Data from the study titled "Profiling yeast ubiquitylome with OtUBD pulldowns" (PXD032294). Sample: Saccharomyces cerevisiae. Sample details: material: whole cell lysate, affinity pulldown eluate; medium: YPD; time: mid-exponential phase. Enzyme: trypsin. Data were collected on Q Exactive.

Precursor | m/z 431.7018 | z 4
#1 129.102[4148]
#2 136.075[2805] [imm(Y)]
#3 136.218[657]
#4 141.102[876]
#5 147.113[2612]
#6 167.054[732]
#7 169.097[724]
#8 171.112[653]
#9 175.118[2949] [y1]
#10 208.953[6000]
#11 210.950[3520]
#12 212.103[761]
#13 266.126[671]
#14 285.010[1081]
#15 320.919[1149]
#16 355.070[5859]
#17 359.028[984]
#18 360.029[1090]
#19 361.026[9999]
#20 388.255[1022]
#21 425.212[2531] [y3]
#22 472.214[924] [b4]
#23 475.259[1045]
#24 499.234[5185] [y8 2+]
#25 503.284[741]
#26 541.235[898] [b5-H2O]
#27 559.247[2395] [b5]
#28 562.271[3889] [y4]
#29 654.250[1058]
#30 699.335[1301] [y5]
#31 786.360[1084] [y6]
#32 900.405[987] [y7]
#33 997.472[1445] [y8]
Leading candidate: NKNDSPAPNSHHSYR
Confidence: 99%
PTMs: none; Molecular formula: C71H106N26O25; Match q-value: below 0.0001; Protein match: Serine/threonine-protein kinase AKL1 (AKL1, P38080); Measured neutral mass: 1722.778 Da